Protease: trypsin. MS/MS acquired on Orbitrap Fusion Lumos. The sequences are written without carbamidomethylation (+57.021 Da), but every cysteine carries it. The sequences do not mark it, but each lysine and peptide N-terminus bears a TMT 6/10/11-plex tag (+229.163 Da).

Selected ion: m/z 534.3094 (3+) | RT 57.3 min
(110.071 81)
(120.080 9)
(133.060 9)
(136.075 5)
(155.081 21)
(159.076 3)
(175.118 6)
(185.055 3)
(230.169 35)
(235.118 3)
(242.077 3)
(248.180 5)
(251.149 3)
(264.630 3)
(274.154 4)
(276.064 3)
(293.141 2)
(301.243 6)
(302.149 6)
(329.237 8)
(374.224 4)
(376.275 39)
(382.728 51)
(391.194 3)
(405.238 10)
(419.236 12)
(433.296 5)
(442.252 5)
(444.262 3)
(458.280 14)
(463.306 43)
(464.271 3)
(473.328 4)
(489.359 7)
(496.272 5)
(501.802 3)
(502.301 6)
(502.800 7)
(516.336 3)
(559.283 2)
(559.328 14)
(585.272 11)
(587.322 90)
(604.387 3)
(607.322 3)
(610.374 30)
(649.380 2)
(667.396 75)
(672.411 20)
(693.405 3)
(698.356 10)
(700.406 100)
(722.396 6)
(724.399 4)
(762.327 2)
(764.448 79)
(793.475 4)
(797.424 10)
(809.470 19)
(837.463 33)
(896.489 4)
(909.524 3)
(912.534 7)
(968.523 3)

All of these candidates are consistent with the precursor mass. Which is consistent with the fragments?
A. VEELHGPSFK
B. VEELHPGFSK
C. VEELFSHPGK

The answer is B, VEELHPGFSK.

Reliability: 99%
Peak identities:
110.071,imm(H)
120.080,imm(F)
155.081,internal PG
230.169,cleaved tag
235.118,internal HP
251.149,internal LH
301.243,a1
302.149,internal PGF
329.237,b1
376.275,y1
382.728,y5++
419.236,b5++
442.252,y6-H2O++
458.280,b2
463.306,y2
496.272,b7++
559.328,a3
587.322,b3
610.374,y3
649.380,y4-H2O
667.396,y4
672.411,a4
700.406,b4
764.448,y5
809.470,a5
837.463,b5